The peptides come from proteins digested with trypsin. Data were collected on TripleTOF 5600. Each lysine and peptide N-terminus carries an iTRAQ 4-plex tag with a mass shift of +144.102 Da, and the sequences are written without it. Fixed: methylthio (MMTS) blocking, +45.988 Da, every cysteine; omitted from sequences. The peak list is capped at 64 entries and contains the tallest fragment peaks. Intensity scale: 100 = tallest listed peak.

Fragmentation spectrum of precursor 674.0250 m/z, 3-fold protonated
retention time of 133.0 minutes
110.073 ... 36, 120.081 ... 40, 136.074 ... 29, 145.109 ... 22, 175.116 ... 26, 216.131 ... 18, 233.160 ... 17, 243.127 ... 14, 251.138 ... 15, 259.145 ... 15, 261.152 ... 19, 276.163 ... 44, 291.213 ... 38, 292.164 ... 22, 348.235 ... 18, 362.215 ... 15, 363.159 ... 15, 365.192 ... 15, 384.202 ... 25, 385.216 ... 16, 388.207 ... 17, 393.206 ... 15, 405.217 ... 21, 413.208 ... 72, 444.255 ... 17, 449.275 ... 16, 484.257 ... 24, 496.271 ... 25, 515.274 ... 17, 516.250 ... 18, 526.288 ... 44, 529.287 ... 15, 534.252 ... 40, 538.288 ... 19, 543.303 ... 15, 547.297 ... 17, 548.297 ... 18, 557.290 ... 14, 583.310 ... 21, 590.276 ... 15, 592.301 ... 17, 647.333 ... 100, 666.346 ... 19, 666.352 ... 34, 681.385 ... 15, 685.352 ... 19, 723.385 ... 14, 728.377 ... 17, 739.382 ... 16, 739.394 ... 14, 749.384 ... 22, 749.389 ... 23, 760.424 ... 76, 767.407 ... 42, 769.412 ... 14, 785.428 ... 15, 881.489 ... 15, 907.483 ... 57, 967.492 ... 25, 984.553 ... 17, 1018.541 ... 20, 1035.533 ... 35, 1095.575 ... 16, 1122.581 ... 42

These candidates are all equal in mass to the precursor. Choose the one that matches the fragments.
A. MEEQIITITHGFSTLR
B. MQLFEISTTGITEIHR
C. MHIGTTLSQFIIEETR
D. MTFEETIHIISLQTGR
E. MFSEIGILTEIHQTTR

Answer: C, MHIGTTLSQFIIEETR.

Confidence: very strong, 99%
Peak annotations:
immonium H 110.07
immonium F 120.08
whole tag 145.11
y1 175.12
y2-NH3 259.15
y2 276.16
b4++ 292.16
b6-H2O++ 384.20
a2 385.22
b6++ 393.21
y3 405.22
b2 413.21
b8-H2O++ 484.26
y4-H2O 516.25
b3 526.29
y4 534.25
b9-H2O++ 548.30
b9++ 557.29
b4 583.31
y5 647.33
b5-H2O 666.35
y13-NH3++ 739.38
y6 760.42
b6-H2O 767.41
y7 907.48
b8-H2O 967.49
y8-NH3 1018.54
y8 1035.53
b9-H2O 1095.58
y9 1122.58